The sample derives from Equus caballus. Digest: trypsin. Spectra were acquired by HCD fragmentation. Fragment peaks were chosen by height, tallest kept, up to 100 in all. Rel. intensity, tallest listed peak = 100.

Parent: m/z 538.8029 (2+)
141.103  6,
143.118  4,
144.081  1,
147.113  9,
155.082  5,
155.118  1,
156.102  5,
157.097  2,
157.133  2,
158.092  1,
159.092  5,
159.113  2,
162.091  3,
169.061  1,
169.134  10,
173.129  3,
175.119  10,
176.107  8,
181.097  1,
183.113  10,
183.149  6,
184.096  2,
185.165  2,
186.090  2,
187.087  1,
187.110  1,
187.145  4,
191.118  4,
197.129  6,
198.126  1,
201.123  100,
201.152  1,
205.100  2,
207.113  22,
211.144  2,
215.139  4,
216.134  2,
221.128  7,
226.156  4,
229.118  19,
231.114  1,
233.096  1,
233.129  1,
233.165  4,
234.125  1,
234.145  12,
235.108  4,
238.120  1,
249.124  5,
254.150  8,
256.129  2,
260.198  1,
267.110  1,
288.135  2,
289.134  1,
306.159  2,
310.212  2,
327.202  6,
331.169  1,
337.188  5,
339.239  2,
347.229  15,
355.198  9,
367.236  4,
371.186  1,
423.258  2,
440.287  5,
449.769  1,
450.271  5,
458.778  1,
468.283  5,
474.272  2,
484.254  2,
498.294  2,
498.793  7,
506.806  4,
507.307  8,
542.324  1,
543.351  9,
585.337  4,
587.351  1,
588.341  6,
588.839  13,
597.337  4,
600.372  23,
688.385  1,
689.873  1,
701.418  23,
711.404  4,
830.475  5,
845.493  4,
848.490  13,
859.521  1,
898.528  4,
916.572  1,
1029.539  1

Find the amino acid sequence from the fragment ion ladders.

Since the precursor at m/z 538.8029 has charge 2+, its neutral mass is 1075.591 Da.

We read the y series from the C-terminus, starting from water plus a proton (19.018):
y1 147.113: +128.095 = K
y2 234.145: +87.032 = S
y3 347.229: +113.084 = L/I
y5 543.351: +196.122 = a mass that would fit P + V
y6 600.372: +57.021 = G
y7 701.418: +101.046 = T
y8 848.490: +147.072 = F
Last y ion to MH+: 228.11 = a mass that would fit D + L/I, or E + V, or M + P

These steps get as far as <gap 228.11>FTG<gap 196.122>LSK, leaving the gaps open. L stands for leucine or isoleucine, which have the same mass.

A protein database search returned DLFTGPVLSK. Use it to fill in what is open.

Gap 228.11 -> DL (228.111)
Gap 196.122 -> PV (196.121)
Total: 1075.591 Da calculated, 1075.591 Da from the precursor.

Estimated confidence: confident
Peak labels: y1+ at 147.11, internal-GP at 155.08, internal-PV-CO at 169.13, internal-PV at 197.13, a2+ at 201.12, y2-H2O+ at 216.13, internal-FT-CO at 221.13, b2+ at 229.12, internal-FT-H2O at 231.11, y2+ at 234.15, internal-TGP-H2O at 238.12, internal-FT at 249.12, internal-GPV at 254.15, internal-TGP at 256.13, internal-PVL at 310.21, y3+ at 347.23, internal-TGPV at 355.20, internal-GPVL at 367.24, y5+ at 543.35, y6+ at 600.37, y7+ at 701.42, y8-H2O+ at 830.48, y8+ at 848.49